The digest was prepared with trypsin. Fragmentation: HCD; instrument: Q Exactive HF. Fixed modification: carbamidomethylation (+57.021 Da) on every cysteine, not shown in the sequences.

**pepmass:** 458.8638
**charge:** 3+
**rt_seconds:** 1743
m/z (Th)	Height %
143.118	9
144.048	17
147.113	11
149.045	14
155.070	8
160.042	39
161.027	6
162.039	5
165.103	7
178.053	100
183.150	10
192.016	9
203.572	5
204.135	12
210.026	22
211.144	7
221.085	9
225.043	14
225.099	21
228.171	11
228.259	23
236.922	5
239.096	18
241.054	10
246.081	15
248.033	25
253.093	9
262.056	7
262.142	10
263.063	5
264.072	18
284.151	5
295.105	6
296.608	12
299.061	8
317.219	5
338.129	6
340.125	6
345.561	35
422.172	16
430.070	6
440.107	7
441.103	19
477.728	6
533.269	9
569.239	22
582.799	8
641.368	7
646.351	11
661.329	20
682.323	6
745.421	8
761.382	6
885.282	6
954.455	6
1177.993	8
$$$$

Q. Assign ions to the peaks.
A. 147.113 -> y1+ | 225.099 -> b2+ | 239.096 -> b4++ | 262.142 -> y2+ | 296.608 -> b5++ | 338.129 -> b6-H2O++ | 340.125 -> b3+ | 422.172 -> y3+ | 569.239 -> y4+ | 682.323 -> y5+

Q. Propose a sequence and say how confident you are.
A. SHDHDTIFCDK
ID confidence: 99%
Next best: -

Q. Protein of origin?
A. Uncharacterized protein LOC112465105 (LOC112465105, A0A6J1QZW8, Temnothorax curvispinosus), residues 206 to 216; number of other genes with the same peptide: 1.